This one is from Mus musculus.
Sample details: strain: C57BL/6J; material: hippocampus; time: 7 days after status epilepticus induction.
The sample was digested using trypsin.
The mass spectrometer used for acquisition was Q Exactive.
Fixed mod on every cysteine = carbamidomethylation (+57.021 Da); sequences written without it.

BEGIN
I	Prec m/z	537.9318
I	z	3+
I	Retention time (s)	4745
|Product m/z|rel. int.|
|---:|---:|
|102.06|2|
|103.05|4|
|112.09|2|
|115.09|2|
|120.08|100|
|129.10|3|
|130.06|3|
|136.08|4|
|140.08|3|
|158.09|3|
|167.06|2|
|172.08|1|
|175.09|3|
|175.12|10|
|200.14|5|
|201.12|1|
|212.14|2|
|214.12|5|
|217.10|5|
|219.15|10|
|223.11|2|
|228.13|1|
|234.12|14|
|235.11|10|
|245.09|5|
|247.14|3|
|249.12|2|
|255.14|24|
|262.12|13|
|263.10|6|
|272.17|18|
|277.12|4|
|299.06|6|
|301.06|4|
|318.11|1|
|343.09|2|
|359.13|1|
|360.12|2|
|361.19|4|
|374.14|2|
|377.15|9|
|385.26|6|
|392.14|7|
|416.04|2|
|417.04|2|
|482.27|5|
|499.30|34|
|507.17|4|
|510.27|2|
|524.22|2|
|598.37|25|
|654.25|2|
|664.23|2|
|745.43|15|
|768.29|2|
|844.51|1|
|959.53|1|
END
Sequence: NFDFEDVFVNIPR (99%)
Molecular formula: C75H106N18O22
Calculated mass: 1610.7729 Da
Explained intensity: 86%
Bond coverage: 11 of 12
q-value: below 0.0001
Protein match: NADH dehydrogenase [ubiquinone] 1 alpha subcomplex subunit 9, mitochondrial (Ndufa9, Q9DC69)
Residues: 138-150
Observed mass: 1610.774 Da
Explained peaks: 102.06 (immonium E); 112.09 (immonium R-NH3); 120.08 (immonium F); 158.09 (y1-NH3); 175.12 (y1); 200.14 (internal-NI-CO); 214.12 (internal-VN); 219.15 (internal-VF-CO); 228.13 (internal-NI); 234.12 (a2); 235.11 (internal-FD-CO); 245.09 (b2-NH3); 247.14 (internal-VF); 249.12 (internal-FE-CO); 255.14 (y2-NH3); 262.12 (b2); 263.10 (internal-FD); 272.17 (y2); 277.12 (internal-FE); 359.13 (b3-H2O); 360.12 (b3-NH3); 361.19 (internal-FVN); 374.14 (internal-DFE-H2O); 377.15 (b3); 385.26 (y3); 392.14 (internal-DFE); 482.27 (y4-NH3); 499.30 (y4); 507.17 (internal-DFED); 524.22 (b4); 598.37 (y5); 745.43 (y6); 768.29 (b6); 844.51 (y7); 959.53 (y8)